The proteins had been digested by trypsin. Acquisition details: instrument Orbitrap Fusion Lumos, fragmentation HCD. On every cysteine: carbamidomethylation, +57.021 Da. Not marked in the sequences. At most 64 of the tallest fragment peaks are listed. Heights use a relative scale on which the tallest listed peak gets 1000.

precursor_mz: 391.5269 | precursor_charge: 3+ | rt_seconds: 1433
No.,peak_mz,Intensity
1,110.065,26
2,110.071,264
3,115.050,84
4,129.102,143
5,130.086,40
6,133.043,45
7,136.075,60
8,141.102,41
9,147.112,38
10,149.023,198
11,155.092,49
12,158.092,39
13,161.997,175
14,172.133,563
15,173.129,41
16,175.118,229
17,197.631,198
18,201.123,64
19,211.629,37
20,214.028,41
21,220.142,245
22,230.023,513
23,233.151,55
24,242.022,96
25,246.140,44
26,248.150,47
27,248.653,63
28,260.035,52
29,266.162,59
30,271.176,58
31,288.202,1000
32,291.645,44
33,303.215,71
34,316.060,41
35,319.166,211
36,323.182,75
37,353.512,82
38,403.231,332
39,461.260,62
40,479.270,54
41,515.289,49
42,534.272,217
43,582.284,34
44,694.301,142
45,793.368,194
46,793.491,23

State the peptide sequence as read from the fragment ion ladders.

Given a precursor m/z of 391.5269 and a charge of 3+, the neutral mass equals 1171.559 Da.

The y ladder begins at 19.018 (water plus a proton) and is read from the C-terminus:
y1 175.118: +156.100 = R
y2 288.202: +113.084 = L/I
y3 403.231: +115.029 = D
y4 534.272: +131.041 = M
y5 694.301: +160.029 = C(+57.02)
y6 793.368: +99.067 = V
What remains between the final y ion and the whole peptide (MH+)? 379.20 = an unresolved gap

What the steps support is {379.20}VCMDLR; they leave the rest open. Each L may be isoleucine.

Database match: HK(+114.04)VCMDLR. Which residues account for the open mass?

The gap of 379.20 is HK(+114.04), calculated 379.197.
The whole peptide comes to 1171.559 Da, against 1171.559 measured.

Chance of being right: 99%
Assignments:
288.202 y2
403.231 y3
110.071 imm H
175.118 y1
534.272 y4
793.368 y6
694.301 y5
461.260 b3-H2O
271.176 y2-NH3
479.270 b3
133.043 imm C(cam)
158.092 y1-NH3